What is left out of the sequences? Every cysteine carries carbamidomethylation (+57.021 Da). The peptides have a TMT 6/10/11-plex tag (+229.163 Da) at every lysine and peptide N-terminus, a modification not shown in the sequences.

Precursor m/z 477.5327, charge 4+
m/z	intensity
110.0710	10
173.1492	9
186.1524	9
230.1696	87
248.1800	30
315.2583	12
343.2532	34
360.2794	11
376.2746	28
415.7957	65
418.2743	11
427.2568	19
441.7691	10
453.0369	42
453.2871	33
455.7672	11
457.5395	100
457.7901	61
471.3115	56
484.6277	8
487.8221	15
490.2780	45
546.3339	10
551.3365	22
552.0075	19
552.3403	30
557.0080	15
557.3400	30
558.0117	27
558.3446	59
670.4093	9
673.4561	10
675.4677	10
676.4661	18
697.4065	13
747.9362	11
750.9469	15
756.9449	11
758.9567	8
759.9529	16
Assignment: LQPERGS[Phospho]PKK
Assignment confidence: 99%
Formula: C73[13C]12H147N19[15N]3O24P
Calculated monoisotopic mass: 1906.1010 Da
Backbone bonds with an ion: 7 of 9
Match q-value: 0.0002
Labelled peaks: 230.1696 -> intact tag; 415.7957 -> y3++; 471.3115 -> b2+; 490.2780 -> b7-H3PO4++; 453.0369 -> parent-H3PO4++++; 343.2532 -> b1+; 453.2871 -> parent-H3PO4++++ isotope; 376.2746 -> y1+; 551.3365 -> b3-NH3+; 427.2568 -> b5++; 697.4065 -> b4+; 315.2583 -> a1+; 455.7672 -> b6++

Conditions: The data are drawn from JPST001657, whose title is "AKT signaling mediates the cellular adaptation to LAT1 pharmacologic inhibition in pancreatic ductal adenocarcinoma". The biological material was derived from Homo sapiens. The protease here was trypsin. Analysis was carried out on Q Exactive.